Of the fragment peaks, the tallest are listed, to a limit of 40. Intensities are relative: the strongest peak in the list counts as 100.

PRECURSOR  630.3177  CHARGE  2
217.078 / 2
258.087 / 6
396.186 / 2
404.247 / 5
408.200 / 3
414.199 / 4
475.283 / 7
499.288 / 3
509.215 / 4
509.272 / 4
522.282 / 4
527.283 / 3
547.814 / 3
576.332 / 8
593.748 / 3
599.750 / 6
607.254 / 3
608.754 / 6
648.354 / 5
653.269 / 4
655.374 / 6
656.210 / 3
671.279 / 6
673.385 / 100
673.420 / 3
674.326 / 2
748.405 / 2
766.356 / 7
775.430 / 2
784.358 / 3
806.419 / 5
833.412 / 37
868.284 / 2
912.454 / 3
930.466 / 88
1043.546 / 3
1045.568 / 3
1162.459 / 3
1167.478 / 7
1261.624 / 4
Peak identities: 404.247 y4 | 475.283 y5 | 576.332 y6 | 673.385 y7 | 833.412 y8 | 930.466 y9 | 1043.546 y10 | 522.282 y10^2+ | 217.078 b2 | 655.374 y7-H2O | 408.200 y8-H2O^2+ | 912.454 y9-H2O | 258.087 int PC(+57.02)
Best candidate: TDLPC(+57.02)PTAGSIK [99%]
Modifications: carbamidomethylation on C5
Elemental formula: C53H90N14O19S
Calculated mass: 1258.6227 Da
Mass error: -1.5 ppm
Bonds covered: 7 of 11
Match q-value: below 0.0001
Precursor neutral mass: 1258.621 Da
Order taken from the database: T1-D2, G9-K12

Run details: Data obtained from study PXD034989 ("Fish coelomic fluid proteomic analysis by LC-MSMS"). The digest was prepared with trypsin. Measurements were performed with timsTOF Pro as the instrument.